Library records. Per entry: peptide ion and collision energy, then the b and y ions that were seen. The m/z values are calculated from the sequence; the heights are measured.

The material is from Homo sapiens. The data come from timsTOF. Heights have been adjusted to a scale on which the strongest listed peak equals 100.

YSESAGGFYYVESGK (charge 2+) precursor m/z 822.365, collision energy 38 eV
251.103 72 b2
291.166 67 y3
380.145 41 b3
420.209 50 y4
467.177 55 b4
519.277 47 y5
538.214 86 b5
595.236 38 b6
652.257 48 b7
682.341 39 y6
799.326 100 b8
845.404 67 y7
992.472 32 y8
1049.494 37 y9
1106.515 89 y10
1177.552 28 y11
1264.584 17 y12
1393.627 36 y13

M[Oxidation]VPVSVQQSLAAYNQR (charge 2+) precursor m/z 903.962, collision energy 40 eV
247.111 85 b2
417.220 61 y3
530.264 46 b5
580.284 41 y4
722.358 54 y6
885.450 82 b8
922.474 80 y8
1050.533 49 y9
1156.603 100 b11
1178.591 34 y10
1364.692 98 y12
1560.813 33 y14

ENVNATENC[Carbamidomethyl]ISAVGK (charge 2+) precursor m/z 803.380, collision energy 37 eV
244.093 42 b2
343.161 56 b3
374.240 46 y4
457.204 30 b4
461.272 89 y5
528.241 100 b5
574.356 47 y6
629.289 28 b6
734.387 22 y7
758.332 18 b7
848.429 52 y8
872.374 58 b8
977.472 49 y9
1078.520 79 y10
1145.489 19 b10
1149.557 30 y11
1232.521 28 b11
1263.600 31 y12
1303.558 25 b12
1362.668 39 y13
1402.627 17 b13

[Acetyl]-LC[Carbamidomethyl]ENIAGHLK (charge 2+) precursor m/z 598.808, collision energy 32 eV
316.133 15 b2
397.256 36 y3
454.277 31 y4
525.314 86 y5
559.218 17 b4
638.398 49 y6
672.302 22 b5
752.441 100 y7
800.361 26 b7
881.484 60 y8
937.420 15 b8
1041.515 37 y9

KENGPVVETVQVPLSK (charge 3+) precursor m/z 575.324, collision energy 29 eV
215.108 85 b4^2+
436.266 15 y8^2+
444.282 23 y4
543.350 21 y5
550.322 47 y10^2+
591.312 100 b11^2+
599.856 23 y11^2+
625.330 29 b6
671.409 61 y6
724.399 68 b7
770.477 32 y7
853.441 20 b8
871.525 31 y8
954.489 38 b9
1000.567 24 y9

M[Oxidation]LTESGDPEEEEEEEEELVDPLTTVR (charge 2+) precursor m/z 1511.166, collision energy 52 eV
686.420 64 y6
750.297 58 b7
801.446 100 y7
1013.599 95 y9
1621.606 36 b14

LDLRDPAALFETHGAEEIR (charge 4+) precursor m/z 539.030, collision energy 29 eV
288.203 46 y2
355.695 56 b6^2+
406.206 83 y7^2+
417.246 63 y3
456.730 80 y8^2+
483.274 56 b9^2+
521.252 68 y9^2+
594.786 100 y10^2+
613.330 52 b5
617.325 54 y5
674.347 55 y6
686.846 58 y12^2+
710.383 37 b6
722.365 50 y13^2+
740.383 63 b13^2+
781.420 24 b7
811.406 54 y7
852.457 36 b8
912.453 48 y8
1041.496 68 y9
1188.564 22 y10

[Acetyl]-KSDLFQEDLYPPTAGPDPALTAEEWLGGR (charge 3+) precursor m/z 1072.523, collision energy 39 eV
289.162 26 y3
402.246 10 y4
486.256 24 b4
503.230 14 b8^2+
559.772 22 b9^2+
588.325 25 y5
633.324 24 b5
641.304 31 b10^2+
650.338 52 y12^2+
689.830 31 b11^2+
717.368 45 y6
738.356 18 b12^2+
756.378 58 y14^2+
784.889 94 y15^2+
788.880 10 b13^2+
820.407 17 y16^2+
846.410 34 y7
852.909 26 b15^2+
890.425 10 b7
917.448 28 y8
919.458 14 y18^2+
958.949 22 b17^2+
967.984 100 y19^2+
1018.495 39 y9
1049.516 29 y20^2+
1099.536 32 b20^2+
1118.536 29 b9
1131.579 10 y10
1150.060 19 b21^2+
1202.616 13 y11
1228.092 22 y23^2+
1281.600 29 b10
1299.669 10 y12
1407.661 18 b25^2+
1511.749 12 y14
1568.770 14 y15
1576.753 14 b13

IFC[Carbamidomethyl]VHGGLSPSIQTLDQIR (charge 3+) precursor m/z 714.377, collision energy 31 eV
322.690 15 y5^2+
421.190 26 b3
437.243 21 y7^2+
486.242 55 b9^2+
520.259 35 b4
531.289 100 y4
534.768 46 b10^2+
578.284 42 b11^2+
585.828 56 y10^2+
629.344 45 y11^2+
634.826 63 b12^2+
644.373 15 y5
657.318 38 b5
698.856 51 b13^2+
745.420 71 y6
805.922 39 b15^2+
811.436 69 y15^2+
863.435 15 b16^2+
873.479 66 y7
884.445 37 b8
940.986 19 y17^2+
971.477 29 b9
986.563 13 y8
1014.520 11 y18^2+
1155.562 14 b11
1170.648 11 y10
1257.680 15 y11
1268.646 9 b12
1396.704 39 b13

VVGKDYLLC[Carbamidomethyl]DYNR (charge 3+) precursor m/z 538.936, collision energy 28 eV
289.162 31 y2
420.687 100 y6^2+
452.225 53 y3
567.252 31 y4
662.351 21 b6
708.832 58 y11^2+
727.283 29 y5
758.367 52 y12^2+
775.435 33 b7
840.367 43 y6
888.519 41 b8
1231.541 43 y9

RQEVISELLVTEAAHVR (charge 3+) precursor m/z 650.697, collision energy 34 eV
274.187 19 y2
277.164 22 y5^2+
285.167 24 b2
357.201 23 b6^2+
392.209 39 y7^2+
411.246 31 y3
414.210 11 b3
421.722 22 b7^2+
441.743 20 y8^2+
478.264 41 b8^2+
482.283 33 y4
498.285 26 y9^2+
513.278 22 b4
534.806 32 b9^2+
553.320 23 y5
584.340 22 b10^2+
626.362 33 b5
634.864 27 b11^2+
682.363 45 y6
699.385 15 b12^2+
713.394 15 b6
734.904 17 b13^2+
770.422 6 b14^2+
783.411 100 y7
842.437 82 b7
882.479 47 y8
888.486 23 b16^2+
955.521 25 b8
995.563 18 y9
1068.605 16 b9
1108.647 14 y10
1167.673 12 b10
1237.690 5 y11
1539.838 9 b14

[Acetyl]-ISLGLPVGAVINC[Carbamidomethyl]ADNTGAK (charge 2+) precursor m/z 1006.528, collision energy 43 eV
243.134 15 b2
413.239 90 b4
490.262 15 y5
526.324 100 b5
605.289 15 y6
623.376 17 b6
676.326 13 y7
722.445 27 b7
779.466 13 b8
836.357 22 y8
850.503 9 b9
949.572 22 b10
950.400 23 y9
1062.656 19 b11
1063.484 11 y10
1162.552 28 y11
1176.699 18 b12
1233.589 15 y12
1290.611 19 y13
1389.679 11 y14
1486.732 15 y15